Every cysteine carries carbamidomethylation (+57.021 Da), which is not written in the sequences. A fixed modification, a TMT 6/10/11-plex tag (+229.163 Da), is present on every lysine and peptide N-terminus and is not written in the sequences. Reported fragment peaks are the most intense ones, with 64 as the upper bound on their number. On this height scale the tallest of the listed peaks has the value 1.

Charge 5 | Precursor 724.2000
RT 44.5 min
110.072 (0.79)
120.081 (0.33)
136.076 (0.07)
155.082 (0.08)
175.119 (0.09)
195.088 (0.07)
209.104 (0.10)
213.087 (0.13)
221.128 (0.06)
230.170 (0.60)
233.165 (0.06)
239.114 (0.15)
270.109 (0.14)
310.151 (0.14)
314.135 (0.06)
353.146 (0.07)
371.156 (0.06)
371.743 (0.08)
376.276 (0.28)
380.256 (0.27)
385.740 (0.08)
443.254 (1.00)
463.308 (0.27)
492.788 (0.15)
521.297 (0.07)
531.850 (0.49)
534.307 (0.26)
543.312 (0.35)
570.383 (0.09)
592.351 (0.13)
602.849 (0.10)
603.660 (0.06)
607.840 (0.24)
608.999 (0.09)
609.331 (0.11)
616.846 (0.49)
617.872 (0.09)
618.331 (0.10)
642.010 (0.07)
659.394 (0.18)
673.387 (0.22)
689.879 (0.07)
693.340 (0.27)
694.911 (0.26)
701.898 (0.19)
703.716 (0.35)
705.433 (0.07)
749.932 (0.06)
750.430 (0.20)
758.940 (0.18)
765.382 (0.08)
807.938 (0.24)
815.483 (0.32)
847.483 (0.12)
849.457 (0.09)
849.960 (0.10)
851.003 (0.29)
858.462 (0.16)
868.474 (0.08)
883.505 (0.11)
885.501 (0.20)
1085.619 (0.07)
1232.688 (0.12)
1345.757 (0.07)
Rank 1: RLAAEDVTFIGPDTHAIQAM(ox)GDKIESK
Probability: 0.99
Modified residues: oxidation on M20; Bonds covered: 18 of 26; Organism: Mus musculus; Measured neutral mass: 3615.964 Da
Matched peaks: 110.072: immonium H, 120.081: immonium F, 155.082: GP internal, 209.104: HA internal, 213.087: PD internal, 230.170: cleaved tag, 239.114: TH internal, 270.109: GPD internal, 310.151: THA internal, 314.135: PDT internal, 371.156: GPDT internal, 376.276: y1, 385.740: b5++, 443.254: b6++, 463.308: y2, 492.788: b7++, 531.850: y5++, 534.307: b8-H2O++, 543.312: b8++, 592.351: y3, 607.840: b9-H2O++, 616.846: b9++, 617.872: y7++, 618.331: b15+++, 642.010: b16+++, 673.387: b10++, 701.898: b11++, 705.433: y4, 750.430: b12++, 807.938: b13++, 815.483: y11-CH4SO++, 847.483: y11++, 849.457: b14-H2O++, 849.960: b14-H2O++ M+1, 858.462: b14++, 868.474: b6-NH3, 885.501: b6, 1085.619: b8, 1232.688: b9, 1345.757: b10

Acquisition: Species of origin: Mus musculus. Conditions of this sample: strain: C57BL/6 background; material: tibialis anterior muscle; health: mixed: healthy and Duchenne muscular dystrophy models; time: 16 weeks of age; multiplexed genotypes: wild type, mdx, mdx52 (3 mice each); fraction: IEF fraction 70. Digestion was done with trypsin. The measurements used Q Exactive as the mass spectrometer and HCD for fragmentation.